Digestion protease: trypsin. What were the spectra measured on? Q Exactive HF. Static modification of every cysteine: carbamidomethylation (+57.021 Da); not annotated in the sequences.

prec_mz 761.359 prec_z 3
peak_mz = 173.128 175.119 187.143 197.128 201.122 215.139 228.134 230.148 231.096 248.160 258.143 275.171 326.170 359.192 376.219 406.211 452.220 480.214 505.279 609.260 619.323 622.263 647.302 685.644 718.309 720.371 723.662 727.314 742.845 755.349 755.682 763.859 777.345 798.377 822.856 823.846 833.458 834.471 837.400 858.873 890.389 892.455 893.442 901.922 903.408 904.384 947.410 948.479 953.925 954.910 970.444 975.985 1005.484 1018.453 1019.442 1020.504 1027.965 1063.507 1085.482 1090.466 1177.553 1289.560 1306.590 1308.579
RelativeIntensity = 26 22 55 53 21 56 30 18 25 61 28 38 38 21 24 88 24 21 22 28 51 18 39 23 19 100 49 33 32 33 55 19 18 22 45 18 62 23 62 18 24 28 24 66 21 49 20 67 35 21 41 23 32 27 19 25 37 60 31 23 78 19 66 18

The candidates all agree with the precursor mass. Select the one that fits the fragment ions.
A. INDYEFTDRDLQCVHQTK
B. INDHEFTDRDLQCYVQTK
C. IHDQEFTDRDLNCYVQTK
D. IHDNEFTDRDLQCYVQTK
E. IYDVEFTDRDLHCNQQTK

INDHEFTDRDLQCYVQTK, candidate B.

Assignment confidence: near certain
Marked peaks: 228.134 b2 | 230.148 y2-H2O | 248.160 y2 | 359.192 y3-NH3 | 376.219 y3 | 480.214 b4 | 609.260 b5 | 622.263 b10²⁺ | 647.302 y15³⁺ | 685.644 y16³⁺ | 723.662 y17³⁺ | 742.845 b12²⁺ | 755.349 precursor-H2O³⁺ | 755.682 precursor-NH3³⁺ | 763.859 y12²⁺ | 798.377 y6 | 822.856 b13²⁺ | 837.400 y13²⁺ | 901.922 y14²⁺ | 904.384 b14²⁺ | 953.925 b15²⁺ | 970.444 y15²⁺ | 1019.442 y16-NH3²⁺ | 1027.965 y16²⁺
Probably mixed in: LTENDDLTNVMQK, charge 2, m/z 760.87; its peaks: 215.139 b2 | 275.171 y2 | 406.211 y3 | 505.279 y4 | 619.323 y5 | 720.371 y6 | 833.458 y7 | 948.479 y8 | 1063.507 y9 | 1177.553 y10 | 1306.590 y11